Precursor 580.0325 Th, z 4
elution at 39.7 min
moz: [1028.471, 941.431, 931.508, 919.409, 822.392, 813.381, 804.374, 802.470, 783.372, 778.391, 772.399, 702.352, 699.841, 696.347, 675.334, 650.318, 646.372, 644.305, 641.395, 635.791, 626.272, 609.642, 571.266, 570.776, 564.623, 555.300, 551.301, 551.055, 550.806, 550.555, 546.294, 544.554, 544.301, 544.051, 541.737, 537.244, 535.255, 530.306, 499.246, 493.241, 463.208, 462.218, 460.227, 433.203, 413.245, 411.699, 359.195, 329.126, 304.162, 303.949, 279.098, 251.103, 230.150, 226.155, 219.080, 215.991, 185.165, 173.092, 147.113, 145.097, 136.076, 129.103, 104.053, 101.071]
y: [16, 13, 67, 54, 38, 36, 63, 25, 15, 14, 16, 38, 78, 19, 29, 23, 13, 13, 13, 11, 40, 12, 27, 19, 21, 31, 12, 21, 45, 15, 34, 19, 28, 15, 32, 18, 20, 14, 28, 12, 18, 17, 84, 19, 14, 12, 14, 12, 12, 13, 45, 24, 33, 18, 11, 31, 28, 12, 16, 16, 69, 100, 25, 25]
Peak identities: y4 463.21 | y5 +Y 626.27 | y7 +PV 822.39 | y7^2+ 411.70 | y8^2+ +P 460.23 | b9^2+ 535.26 | b11^2+ +NS 635.79 | b12^2+ +K 699.84 | b13^3+ +P 499.25 | b15^3+ +PV 564.62 | immonium Q 101.07 | immonium M 104.05 | immonium Y 136.08
Best match: RPMGQMRPDNSKPPVYGAC(+57.02)R
Match confidence: 90%
Alternatives: -
Modified residues: carbamidomethylation on C19
Error: -1.3 ppm
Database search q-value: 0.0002
Source protein: Fumarylacetoacetase (Fah, P35505)
Position in protein: 175-194
Taxon: Mus musculus
Neutral mass: 2316.101 Da
Order not fixed by the main ion series: R1-D9, N10-S11, P14-V15, G17-R20

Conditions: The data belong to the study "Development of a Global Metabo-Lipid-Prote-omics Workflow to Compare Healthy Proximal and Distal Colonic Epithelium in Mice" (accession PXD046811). Source species: Mus musculus. Recorded for this sample: genotype: wild type; health: healthy. For digestion, trypsin was used. Measured on Q Exactive HF-X (HCD).